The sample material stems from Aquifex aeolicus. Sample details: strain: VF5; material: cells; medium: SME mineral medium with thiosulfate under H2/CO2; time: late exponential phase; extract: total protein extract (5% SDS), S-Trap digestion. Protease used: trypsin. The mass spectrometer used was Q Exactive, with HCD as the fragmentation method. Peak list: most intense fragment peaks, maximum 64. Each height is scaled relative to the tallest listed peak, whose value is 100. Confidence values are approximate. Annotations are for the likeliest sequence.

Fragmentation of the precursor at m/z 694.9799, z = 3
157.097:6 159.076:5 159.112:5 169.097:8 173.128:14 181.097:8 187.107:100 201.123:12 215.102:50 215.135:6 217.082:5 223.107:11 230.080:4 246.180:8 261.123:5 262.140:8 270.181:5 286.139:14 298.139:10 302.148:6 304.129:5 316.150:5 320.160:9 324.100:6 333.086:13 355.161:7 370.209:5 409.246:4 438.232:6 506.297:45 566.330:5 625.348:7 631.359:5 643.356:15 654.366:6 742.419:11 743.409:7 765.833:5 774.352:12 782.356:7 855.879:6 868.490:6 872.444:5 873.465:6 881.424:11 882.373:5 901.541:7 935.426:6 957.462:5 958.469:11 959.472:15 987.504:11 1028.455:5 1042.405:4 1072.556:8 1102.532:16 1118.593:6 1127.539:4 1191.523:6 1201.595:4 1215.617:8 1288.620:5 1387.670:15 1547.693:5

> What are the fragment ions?
y2 +VK 246.180; y3 +Y 409.246; y4 +P 506.297; y5 +H 643.356; y6 +V 742.419; y7 +M 873.465; y8 +N 987.504; y9 +D 1102.532; y10 +L 1215.617; y12 +GD 1387.670; y13 +C(+57.02) 1547.693; y13²⁺ 774.352; y14²⁺ +Y 855.879; b2 +DV 215.102; b3 +A 286.139; y13-NH3²⁺ 765.833; b4-H2O 355.161; a2 187.107; AS internal 159.076; PY internal 261.123; YC(+57.02) internal 324.100; C(+57.02)GD internal 333.086

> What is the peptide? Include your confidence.
DVASYC(+57.02)GDLDNMVHPYVK
ID confidence: 0.99

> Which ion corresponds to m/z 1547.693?
For m/z 1547.693, the assignment is y13: the last 13 residues (CGDLDNMVHPYVK), charge 1+.